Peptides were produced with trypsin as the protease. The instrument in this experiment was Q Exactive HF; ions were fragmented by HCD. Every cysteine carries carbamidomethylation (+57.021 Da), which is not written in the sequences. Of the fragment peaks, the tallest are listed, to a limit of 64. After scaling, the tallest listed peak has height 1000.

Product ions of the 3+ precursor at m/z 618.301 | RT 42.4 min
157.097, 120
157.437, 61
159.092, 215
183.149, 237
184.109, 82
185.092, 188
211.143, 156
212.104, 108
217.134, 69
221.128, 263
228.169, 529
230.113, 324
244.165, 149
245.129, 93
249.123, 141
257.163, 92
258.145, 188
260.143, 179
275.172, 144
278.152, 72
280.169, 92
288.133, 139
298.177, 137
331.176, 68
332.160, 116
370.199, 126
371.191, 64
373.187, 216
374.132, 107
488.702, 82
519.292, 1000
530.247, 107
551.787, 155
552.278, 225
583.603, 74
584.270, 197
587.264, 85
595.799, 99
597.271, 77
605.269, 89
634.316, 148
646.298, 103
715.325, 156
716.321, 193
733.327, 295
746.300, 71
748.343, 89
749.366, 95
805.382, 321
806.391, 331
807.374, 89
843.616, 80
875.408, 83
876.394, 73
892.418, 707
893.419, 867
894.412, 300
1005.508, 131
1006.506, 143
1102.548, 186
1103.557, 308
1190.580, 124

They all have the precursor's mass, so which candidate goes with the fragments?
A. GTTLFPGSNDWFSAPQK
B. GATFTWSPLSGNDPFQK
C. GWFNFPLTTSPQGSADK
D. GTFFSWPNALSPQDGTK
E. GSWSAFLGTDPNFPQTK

Choice B, GATFTWSPLSGNDPFQK.

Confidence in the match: near certain, 99%
Annotation: 159.09 -> W immonium, 212.10 -> b3-H2O+, 230.11 -> b3+, 257.16 -> y2-H2O+, 258.15 -> y2-NH3+, 275.17 -> y2+, 298.18 -> int. SPL, 373.19 -> int. PFQ, 374.13 -> int. SGND, 519.29 -> y4+, 551.79 -> y10++, 584.27 -> int. PLSGND, 634.32 -> y5+, 646.30 -> b6-H2O+, 733.33 -> b7-H2O+, 805.38 -> y7+, 806.39 -> y7+ iso1, 892.42 -> y8+, 1005.51 -> y9+, 1006.51 -> y9+ iso1, 1102.55 -> y10+